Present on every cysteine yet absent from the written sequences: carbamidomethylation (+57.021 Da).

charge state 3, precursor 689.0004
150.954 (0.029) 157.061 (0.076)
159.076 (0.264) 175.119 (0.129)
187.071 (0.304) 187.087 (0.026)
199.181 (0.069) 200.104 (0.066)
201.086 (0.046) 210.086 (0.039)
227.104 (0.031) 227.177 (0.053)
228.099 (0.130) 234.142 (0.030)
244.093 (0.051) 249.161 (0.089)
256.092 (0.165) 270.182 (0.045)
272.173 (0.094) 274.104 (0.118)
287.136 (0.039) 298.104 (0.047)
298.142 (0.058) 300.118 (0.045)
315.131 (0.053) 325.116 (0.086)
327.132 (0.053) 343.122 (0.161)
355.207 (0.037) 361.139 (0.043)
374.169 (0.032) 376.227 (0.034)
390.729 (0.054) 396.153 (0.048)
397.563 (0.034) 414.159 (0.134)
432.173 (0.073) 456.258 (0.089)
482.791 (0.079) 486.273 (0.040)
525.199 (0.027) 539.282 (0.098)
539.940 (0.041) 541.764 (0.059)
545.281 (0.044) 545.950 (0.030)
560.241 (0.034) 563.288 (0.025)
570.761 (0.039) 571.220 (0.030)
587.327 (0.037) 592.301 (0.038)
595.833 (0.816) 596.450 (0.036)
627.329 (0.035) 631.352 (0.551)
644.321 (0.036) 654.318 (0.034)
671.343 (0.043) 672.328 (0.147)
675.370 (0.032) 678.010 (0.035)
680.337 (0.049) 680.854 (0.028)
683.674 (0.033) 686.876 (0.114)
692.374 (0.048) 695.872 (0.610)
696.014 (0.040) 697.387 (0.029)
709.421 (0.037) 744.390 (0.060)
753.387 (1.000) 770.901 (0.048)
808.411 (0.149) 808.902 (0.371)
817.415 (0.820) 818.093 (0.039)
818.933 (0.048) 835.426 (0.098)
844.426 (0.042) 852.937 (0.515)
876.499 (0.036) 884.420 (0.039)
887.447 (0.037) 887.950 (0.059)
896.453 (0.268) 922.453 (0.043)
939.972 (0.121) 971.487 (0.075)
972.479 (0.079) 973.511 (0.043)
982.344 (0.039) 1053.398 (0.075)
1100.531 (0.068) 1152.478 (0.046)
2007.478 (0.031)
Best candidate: DASSAQDEAPEALAPRPPSR, 0.99
Modifications: none
Monoisotopic mass: 2063.9872 Da
Precursor mass error: -3.8 ppm
Matched intensity: 73%
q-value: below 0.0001
Precursor neutral mass: 2063.979 Da
Order not shown by the fragments: D1-A2, P10-E11, A12-L13, P15-R16, P17-S19
Labelled peaks: 159.08 a2; 175.12 y1; 187.07 b2; 200.10 int AQ; 201.09 int EA; 227.10 int PE; 244.09 int QD; 256.09 b3-H2O; 274.10 b3; 287.14 int SAQ; 298.14 int EAP; 315.13 int AQD; 343.12 b4-H2O; 355.21 y6 2+; 361.14 b4; 374.17 int SSAQ; 390.73 y7 2+; 414.16 b5-H2O; 432.17 b5; 456.26 y4; 482.79 y9 2+; 560.24 b6; 587.33 y11-NH3 2+; 595.83 y11 2+; 631.35 y12 2+; 686.88 y13-H2O 2+; 692.37 y6-NH3; 695.87 y13 2+; 709.42 y6; 744.39 y14-H2O 2+; 753.39 y14 2+; 808.41 y15-H2O 2+; 808.90 y15-NH3 2+; 817.42 y15 2+; 844.43 y16-NH3 2+; 852.94 y16 2+; 876.50 y8-NH3; 887.45 y17-H2O 2+; 887.95 y17-NH3 2+; 896.45 y17 2+; 939.97 y18 2+

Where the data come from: This sample is of Cricetulus griseus origin. Proteins were digested with trypsin. MS2 spectra: HCD, acquired on Orbitrap Eclipse.